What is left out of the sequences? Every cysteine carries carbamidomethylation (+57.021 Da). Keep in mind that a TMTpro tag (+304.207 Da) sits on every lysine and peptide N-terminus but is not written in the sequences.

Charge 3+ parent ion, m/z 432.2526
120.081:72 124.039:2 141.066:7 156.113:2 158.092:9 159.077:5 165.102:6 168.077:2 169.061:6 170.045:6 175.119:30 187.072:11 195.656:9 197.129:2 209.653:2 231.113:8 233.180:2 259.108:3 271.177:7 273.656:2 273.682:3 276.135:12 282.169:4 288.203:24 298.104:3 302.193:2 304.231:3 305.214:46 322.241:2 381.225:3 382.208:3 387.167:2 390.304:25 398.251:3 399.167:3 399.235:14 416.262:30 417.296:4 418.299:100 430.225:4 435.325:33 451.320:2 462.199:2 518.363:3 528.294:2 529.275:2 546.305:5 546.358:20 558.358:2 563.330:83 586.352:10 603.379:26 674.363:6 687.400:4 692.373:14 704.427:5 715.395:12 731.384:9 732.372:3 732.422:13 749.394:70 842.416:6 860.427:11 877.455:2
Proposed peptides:
1. LQGEFQLR (confident)
Modifications: only the fixed ones; Theoretical neutral mass: 1293.7366 Da; Precursor error: -0.5 ppm; Intensity explained: 84%; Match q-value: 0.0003; Species: Mus musculus; Order taken from the database: none
Peak annotations:
mz,ion
120.08,Imm-F
158.09,y1-NH3
159.08,int(GE-CO)
169.06,int(GE-H2O)
175.12,y1
187.07,int(GE)
271.18,y2-NH3
273.66,y4-NH3^2
276.14,int(FQ)
282.17,y4^2
288.20,y2
305.21,cleaved tag
390.30,a1
398.25,y3-H2O
399.24,y3-NH3
416.26,y3
418.30,b1
430.23,y7-H2O^2
462.20,int(QGEF)
518.36,a2
546.31,y4-NH3
546.36,b2
563.33,y4
586.35,b3-NH3
603.38,b3
674.36,y5-H2O
692.37,y5
704.43,a4
715.40,b4-NH3
731.38,y6-H2O
732.37,y6-NH3
732.42,b4
749.39,y6
860.43,y7-NH3
877.46,y7

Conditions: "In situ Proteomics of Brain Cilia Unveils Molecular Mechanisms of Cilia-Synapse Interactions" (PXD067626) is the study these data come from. Organism: Mus musculus. Sample details: extract: streptavidin-enriched biotinylated proteins; fraction: fraction 7. The proteins underwent trypsin digestion. Fragmentation: HCD.